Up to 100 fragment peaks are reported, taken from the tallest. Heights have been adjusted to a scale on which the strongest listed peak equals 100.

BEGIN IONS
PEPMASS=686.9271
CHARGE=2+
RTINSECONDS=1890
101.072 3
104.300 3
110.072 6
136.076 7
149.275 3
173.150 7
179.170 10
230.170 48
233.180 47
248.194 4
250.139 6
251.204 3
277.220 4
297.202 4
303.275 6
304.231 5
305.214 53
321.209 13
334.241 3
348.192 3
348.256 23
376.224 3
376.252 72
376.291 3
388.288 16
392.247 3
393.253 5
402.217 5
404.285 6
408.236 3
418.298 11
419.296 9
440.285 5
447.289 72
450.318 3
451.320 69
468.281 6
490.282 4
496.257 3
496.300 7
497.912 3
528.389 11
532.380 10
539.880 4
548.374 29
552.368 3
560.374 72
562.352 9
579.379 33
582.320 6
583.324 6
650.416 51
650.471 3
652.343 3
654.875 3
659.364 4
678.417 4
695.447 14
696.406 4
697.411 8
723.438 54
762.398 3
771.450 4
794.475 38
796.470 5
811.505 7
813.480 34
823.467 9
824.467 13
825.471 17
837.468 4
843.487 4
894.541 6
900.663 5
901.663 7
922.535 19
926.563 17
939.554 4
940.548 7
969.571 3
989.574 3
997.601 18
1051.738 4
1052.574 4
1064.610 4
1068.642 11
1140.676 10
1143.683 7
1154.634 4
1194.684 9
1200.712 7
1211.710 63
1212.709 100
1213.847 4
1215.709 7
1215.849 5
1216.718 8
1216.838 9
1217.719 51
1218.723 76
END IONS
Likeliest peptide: [+304.2071]-AALYAQK[+304.2071]
Est. probability: 99%
Alternative assignments: n/a
Mods: a TMTpro tag on the N-terminus and a TMTpro tag on K7
Chemical formula: C51[13C]14H107N11[15N]4O16
Calculated monoisotopic mass: 1371.8371 Da
Share of listed intensity explained: 45%
Backbone bonds with an ion: 6 of 6
Source protein: Exportin-2 (CSE1L, P55060)
Precursor neutral mass: 1371.840 Da
Specificity: one end was not made by the enzyme
Stretches of unproven order: none
Peaks accounted for: 101.072 -> immonium Q; 136.076 -> immonium Y; 305.214 -> whole tag; 348.192 -> int(ALY); 348.256 -> a1+; 376.252 -> b1+; 419.296 -> a2+; 447.289 -> b2+; 451.320 -> y1+; 532.380 -> a3+; 560.374 -> b3+; 562.352 -> y2-NH3+; 579.379 -> y2+; 650.416 -> y3+; 678.417 -> prec-NH3++; 723.438 -> b4+; 794.475 -> b5+; 813.480 -> y4+; 894.541 -> a6+; 922.535 -> b6+; 926.563 -> y5+; 997.601 -> y6+

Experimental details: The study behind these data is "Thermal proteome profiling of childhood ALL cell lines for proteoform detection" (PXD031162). Sample species: Homo sapiens. Recorded for this sample: material: cells; health: childhood B cell precursor acute lymphoblastic leukemia; extract: soluble protein after heat treatment; fraction: 56. Digestion enzyme: trypsin. Setup: Q Exactive HF, HCD.